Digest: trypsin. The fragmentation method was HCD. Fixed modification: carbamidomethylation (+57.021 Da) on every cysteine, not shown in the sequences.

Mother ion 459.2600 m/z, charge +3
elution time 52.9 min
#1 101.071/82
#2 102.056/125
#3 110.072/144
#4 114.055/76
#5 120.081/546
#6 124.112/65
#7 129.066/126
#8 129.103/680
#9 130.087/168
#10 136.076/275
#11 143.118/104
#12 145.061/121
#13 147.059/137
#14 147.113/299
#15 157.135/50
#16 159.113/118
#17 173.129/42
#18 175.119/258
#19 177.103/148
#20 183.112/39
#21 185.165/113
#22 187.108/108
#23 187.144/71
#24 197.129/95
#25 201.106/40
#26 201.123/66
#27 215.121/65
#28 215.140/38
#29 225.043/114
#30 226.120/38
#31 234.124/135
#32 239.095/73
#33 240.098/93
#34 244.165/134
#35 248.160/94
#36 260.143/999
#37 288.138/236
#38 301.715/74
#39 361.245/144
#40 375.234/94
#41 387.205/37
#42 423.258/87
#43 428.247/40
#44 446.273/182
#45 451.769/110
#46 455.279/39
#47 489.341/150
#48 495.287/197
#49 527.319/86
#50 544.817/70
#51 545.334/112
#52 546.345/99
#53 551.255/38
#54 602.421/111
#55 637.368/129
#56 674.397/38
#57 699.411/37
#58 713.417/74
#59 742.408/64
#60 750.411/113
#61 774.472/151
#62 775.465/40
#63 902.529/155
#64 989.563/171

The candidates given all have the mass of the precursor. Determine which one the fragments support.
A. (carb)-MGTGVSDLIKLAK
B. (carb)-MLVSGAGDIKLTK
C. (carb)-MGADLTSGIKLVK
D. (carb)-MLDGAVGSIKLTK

B, (carb)-MLVSGAGDIKLTK.

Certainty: very high
Ions assigned:
- y1, 147.113
- y2, 248.160
- y3, 361.245
- y4, 489.341
- y5, 602.421
- y5(2+), 301.715
- y7, 774.472
- y8(2+), 423.258
- y9, 902.529
- y9(2+), 451.769
- y10, 989.563
- y10(2+), 495.287
- y11(2+), 544.817
- b2, 288.138
- b3, 387.205
- y1-H2O, 129.103
- y1-NH3, 130.087
- a1, 147.059
- a2, 260.143